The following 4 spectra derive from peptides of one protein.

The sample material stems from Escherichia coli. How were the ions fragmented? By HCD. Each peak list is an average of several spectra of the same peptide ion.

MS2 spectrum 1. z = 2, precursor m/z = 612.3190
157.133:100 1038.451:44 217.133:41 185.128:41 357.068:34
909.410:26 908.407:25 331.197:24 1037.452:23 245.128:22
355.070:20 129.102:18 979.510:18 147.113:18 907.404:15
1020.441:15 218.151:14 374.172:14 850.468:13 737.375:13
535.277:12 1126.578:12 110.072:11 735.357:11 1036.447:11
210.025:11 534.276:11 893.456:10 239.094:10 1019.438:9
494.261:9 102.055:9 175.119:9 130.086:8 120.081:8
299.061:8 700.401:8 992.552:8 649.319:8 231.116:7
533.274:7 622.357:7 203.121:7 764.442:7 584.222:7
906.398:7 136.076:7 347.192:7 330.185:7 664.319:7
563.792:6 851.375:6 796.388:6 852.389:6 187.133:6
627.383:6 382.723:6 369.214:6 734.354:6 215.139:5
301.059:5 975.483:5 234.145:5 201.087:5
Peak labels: 147.11 (y1), 234.15 (y2), 331.20 (y3), 494.26 (y4), 622.36 (y5), 737.38 (y6), 850.47 (y7), 979.51 (y8), 1126.58 (y9), 563.79 (y9^2), 245.13 (b2), 374.17 (b3), 129.10 (y1-H2O), 130.09 (y1-NH3), 217.13 (a2), 102.06 (immonium E), 120.08 (immonium F), 136.08 (immonium Y)
Proposed sequence: PFELDKYPSK 0.99

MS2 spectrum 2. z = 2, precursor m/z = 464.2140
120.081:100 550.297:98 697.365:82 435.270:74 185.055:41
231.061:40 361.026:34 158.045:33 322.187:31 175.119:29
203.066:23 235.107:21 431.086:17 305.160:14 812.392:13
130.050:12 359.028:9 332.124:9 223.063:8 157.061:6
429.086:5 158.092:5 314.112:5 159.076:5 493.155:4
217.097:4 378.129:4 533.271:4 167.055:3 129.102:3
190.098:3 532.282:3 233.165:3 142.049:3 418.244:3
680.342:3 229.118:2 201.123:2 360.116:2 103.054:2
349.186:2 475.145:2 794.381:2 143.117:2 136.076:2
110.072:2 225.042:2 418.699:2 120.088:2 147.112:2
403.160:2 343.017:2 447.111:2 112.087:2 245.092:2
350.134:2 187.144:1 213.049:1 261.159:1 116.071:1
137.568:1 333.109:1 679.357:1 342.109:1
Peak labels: 175.12 (y1), 322.19 (y2), 435.27 (y3), 550.30 (y4), 697.37 (y5), 349.19 (y5^2), 812.39 (y6), 231.06 (b2), 378.13 (b3), 493.16 (b4), 158.09 (y1-NH3), 305.16 (y2-NH3), 418.24 (y3-NH3), 532.28 (y4-H2O), 533.27 (y4-NH3), 679.36 (y5-H2O), 680.34 (y5-NH3), 794.38 (y6-H2O), 213.05 (b2-H2O), 360.12 (b3-H2O), 475.15 (b4-H2O), 203.07 (a2), 350.13 (a3), 201.12 (int DI-CO), 229.12 (int DI), 233.17 (int IF-CO), 261.16 (int IF), 112.09 (immonium R-NH3), 120.08 (immonium F)
Proposed sequence: N[+0.9840]DFDIFR 0.99

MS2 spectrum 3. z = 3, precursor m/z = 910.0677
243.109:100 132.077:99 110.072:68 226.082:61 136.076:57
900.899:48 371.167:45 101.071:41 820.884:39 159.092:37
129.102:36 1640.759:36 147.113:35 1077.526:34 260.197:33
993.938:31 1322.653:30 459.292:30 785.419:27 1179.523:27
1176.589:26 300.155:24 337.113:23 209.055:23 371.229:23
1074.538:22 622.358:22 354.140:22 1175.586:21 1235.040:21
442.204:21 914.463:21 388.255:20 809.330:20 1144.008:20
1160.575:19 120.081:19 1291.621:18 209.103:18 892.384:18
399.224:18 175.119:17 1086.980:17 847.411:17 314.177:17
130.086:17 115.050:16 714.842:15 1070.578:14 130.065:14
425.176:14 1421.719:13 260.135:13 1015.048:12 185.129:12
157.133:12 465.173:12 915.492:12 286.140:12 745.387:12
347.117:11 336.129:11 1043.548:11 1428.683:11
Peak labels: 147.11 (y1), 260.20 (y2), 388.26 (y3), 459.29 (y4), 622.36 (y5), 785.42 (y6), 914.46 (y7), 1077.53 (y8), 1176.59 (y9), 1291.62 (y10), 1428.68 (y11), 714.84 (y11^2), 1640.76 (y13), 820.88 (y13^2), 900.90 (y14^2), 993.94 (y15^2), 1086.98 (y16^2), 1144.01 (y17^2), 1179.52 (y18^2), 243.11 (b2), 371.17 (b3), 442.20 (b4), 129.10 (y1-H2O), 130.09 (y1-NH3), 371.23 (y3-NH3), 892.38 (y14-NH3^2), 226.08 (b2-NH3), 354.14 (b3-NH3), 425.18 (b4-NH3), 347.12 (int WC[+57.0215]), 465.17 (int PDHD), 101.07 (immonium Q), 110.07 (immonium H), 136.08 (immonium Y), 159.09 (immonium W)
Proposed sequence: NQQANWWC[+57.0215]PDHDVYEYYAQLK 0.99

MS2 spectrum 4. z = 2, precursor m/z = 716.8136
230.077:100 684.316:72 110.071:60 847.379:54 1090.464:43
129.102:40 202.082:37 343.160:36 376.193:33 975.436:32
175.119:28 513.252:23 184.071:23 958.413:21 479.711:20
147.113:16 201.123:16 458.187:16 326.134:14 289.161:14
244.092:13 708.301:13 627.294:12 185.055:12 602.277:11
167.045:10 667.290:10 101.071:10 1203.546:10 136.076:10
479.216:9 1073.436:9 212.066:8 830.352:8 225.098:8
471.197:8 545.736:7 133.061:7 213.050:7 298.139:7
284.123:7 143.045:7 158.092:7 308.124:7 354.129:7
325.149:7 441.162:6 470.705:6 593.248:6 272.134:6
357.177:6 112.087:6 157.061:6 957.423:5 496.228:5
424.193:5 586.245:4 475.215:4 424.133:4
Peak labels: 175.12 (y1), 289.16 (y2), 376.19 (y3), 513.25 (y4), 627.29 (y5), 684.32 (y6), 847.38 (y7), 424.19 (y7^2), 975.44 (y8), 1090.46 (y9), 545.74 (y9^2), 1203.55 (y10), 602.28 (y10^2), 230.08 (b2), 343.16 (b3), 458.19 (b4), 586.25 (b5), 158.09 (y1-NH3), 272.13 (y2-NH3), 496.23 (y4-NH3), 667.29 (y6-NH3), 830.35 (y7-NH3), 957.42 (y8-H2O), 958.41 (y8-NH3), 479.22 (y8-H2O^2), 479.71 (y8-NH3^2), 1073.44 (y9-NH3), 212.07 (b2-H2O), 213.05 (b2-NH3), 325.15 (b3-H2O), 326.13 (b3-NH3), 441.16 (b4-NH3), 202.08 (a2), 708.30 (precursor-NH3^2), 225.10 (int HS), 244.09 (int DQ), 357.18 (int LDQ), 101.07 (immonium Q), 110.07 (immonium H), 112.09 (immonium R-NH3), 136.08 (immonium Y)
Proposed sequence: NDLDQYGNHSNR 0.99

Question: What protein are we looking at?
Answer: Trimethylamine-N-oxide reductase 1 (torA, P33225).

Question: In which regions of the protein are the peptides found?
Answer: PFELDKYPSK (76-85), NQQANWWCPDHDVYEYYAQLK (235-255), NDLDQYGNHSNR (534-545), NDFDIFR (562-568).

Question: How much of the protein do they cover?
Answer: That is 50 of 848 residues, so 6%.